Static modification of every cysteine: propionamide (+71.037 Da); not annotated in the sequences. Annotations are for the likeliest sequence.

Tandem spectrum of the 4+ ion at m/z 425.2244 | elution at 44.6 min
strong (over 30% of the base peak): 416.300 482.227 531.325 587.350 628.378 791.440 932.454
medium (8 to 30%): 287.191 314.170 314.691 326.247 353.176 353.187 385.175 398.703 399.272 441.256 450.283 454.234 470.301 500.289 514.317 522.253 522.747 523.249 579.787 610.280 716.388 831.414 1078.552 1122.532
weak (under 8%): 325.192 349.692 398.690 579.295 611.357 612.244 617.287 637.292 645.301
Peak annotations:
y3 +FKR 450.283
y4 +H 587.350
y5 +E 716.388
y6 +D 831.414
y7 +T 932.454
y9²⁺ +PE 579.787
y10²⁺ +D 637.292
b3 +LLV 326.247
y5-H2O²⁺ 349.692
y8-H2O²⁺ 522.253
y8-NH3²⁺ 522.747
internal-VVD 314.170
Suggested sequence: LLVVDPETDEHFKR
Posterior probability: 0.99
Not ruled out: none
Modifications: none
Elemental formula: C76H120N20O24
Calculated monoisotopic mass: 1696.8784 Da
Mass error: -5.8 ppm
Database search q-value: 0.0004
From protein: Na(+)/H(+) exchange regulatory cofactor NHE-RF2 (NHERF2, Q15599)
Position in protein: 225-238
Taxon: Homo sapiens

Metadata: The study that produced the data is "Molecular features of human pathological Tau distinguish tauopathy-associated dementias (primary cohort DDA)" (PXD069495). The sample comes from Homo sapiens. The sample: material: cerebral cortex; clinical group: Alzheimer disease; extract: sarkosyl-insoluble fraction. Peptides were produced with trypsin as the protease. These spectra were measured on timsTOF Pro.